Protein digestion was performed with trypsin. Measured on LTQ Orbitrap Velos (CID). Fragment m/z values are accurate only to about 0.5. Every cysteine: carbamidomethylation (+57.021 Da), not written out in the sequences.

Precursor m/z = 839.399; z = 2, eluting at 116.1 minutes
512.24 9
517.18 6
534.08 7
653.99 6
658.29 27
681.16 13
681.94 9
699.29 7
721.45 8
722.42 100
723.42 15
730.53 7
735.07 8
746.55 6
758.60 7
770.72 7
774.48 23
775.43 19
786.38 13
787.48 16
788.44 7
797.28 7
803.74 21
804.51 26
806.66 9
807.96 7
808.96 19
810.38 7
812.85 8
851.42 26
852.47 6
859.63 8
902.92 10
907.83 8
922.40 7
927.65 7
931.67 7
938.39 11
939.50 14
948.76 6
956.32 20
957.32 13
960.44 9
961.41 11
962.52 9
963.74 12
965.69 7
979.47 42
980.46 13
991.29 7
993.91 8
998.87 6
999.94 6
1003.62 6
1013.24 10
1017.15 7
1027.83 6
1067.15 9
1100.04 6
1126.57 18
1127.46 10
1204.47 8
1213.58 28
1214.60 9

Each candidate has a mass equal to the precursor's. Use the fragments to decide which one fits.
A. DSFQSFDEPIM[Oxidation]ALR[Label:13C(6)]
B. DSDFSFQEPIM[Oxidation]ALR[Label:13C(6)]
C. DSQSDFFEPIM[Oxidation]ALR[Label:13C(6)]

Candidate B. Number of matched b and y ions: 4 for A, 9 for B and 5 for C.

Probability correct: 99%
Labelled peaks: 512.24 [y4], 722.42 [y6], 851.42 [y7], 979.47 [y8], 1126.57 [y9], 1213.58 [y10], 699.29 [b6], 956.32 [b8], 534.08 [b5-18], 681.16 [b6-18], 810.38 [b7-17], 938.39 [b8-18], 723.42 [y6 iso1], 852.47 [y7 iso1], 957.32 [b8 iso1], 980.46 [y8 iso1], 1127.46 [y9 iso1], 1214.60 [y10 iso1]